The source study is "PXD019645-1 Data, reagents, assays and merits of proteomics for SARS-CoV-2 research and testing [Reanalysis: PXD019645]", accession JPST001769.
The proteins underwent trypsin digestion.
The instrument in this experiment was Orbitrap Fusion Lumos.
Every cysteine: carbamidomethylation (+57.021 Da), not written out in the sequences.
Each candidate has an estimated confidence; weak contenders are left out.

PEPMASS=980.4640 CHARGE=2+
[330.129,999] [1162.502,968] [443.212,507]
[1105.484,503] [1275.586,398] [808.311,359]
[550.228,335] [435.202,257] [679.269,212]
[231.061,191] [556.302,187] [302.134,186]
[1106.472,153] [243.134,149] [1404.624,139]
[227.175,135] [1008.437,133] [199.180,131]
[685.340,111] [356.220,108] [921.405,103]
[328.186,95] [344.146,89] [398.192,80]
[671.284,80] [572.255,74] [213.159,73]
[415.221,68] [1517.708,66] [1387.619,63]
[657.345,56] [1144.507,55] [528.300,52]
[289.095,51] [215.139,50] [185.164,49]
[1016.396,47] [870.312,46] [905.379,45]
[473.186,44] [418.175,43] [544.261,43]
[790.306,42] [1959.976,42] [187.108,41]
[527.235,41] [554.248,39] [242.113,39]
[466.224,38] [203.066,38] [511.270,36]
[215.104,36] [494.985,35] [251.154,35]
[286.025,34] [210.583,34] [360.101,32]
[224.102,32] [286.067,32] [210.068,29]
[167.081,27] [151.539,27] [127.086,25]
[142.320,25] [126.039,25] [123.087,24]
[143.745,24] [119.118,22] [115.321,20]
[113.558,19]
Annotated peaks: 435.202 is y3, 550.228 is y4, 679.269 is y5, 808.311 is y6, 921.405 is y7, 1008.437 is y8, 1105.484 is y9, 1162.502 is y10, 1275.586 is y11, 1404.624 is y12, 1517.708 is y13, 231.061 is b2, 330.129 is b3, 443.212 is b4, 556.302 is b5, 685.340 is b6, 418.175 is y3-NH3, 790.306 is y6-H2O, 1387.619 is y12-NH3, 203.066 is a2, 302.134 is a3, 415.221 is a4, 528.300 is a5, 657.345 is a6, 185.164 is int VL-CO, 187.108 is int DV-CO, 199.180 is int LL-CO, 213.159 is int VL, 215.104 is int DV, 215.139 is int LE-CO, 224.102 is int GPS-H2O, 227.175 is int LL, 242.113 is int GPS, 243.134 is int LE, 289.095 is int CQ, 328.186 is int DVL, 356.220 is int LLE, 671.284 is int PSIEED
Putative peptide: DDVLLELGPSIEEDCQK
Reliability: very high
PTMs: only the fixed ones
Molecular formula: C82H134N20O33S
Theoretical neutral mass: 1958.9143 Da
Measured neutral mass: 1958.913 Da
Stretches of unproven order: C15-K17